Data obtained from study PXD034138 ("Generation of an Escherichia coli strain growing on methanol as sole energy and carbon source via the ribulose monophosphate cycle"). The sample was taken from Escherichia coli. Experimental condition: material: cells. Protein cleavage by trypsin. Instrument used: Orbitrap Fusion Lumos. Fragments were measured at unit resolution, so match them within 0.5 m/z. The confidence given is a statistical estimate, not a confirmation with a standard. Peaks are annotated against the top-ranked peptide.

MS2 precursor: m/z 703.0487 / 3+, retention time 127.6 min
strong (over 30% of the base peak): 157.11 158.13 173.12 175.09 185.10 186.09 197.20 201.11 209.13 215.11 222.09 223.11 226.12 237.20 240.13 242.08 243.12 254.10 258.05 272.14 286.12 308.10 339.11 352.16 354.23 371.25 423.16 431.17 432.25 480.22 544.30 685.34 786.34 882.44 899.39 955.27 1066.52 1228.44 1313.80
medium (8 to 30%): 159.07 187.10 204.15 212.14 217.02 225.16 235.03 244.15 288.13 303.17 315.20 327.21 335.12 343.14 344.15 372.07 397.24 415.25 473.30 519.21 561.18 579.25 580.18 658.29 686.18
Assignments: y1 (175.09) | y6 (786.34) | b3 (272.14) | y4 (544.30) | y7 (899.39) | b3-H2O (254.10) | b2 (157.11) | b4 (371.25) | y3 (431.17) | b6 (579.25) | a4 (343.14) | y2 (303.17) | b6-H2O (561.18)
Candidate: GVDVHALKEQMLELLQQR [firm]
Chemical formula: C91H155N27O28S; Precursor error: -0.6 ppm; Matched intensity: 26%; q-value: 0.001; From protein: Quinone-dependent D-lactate dehydrogenase (dld, P06149); Protein positions: 504-521; Protein's organism: Escherichia coli; Measured neutral mass: 2106.124 Da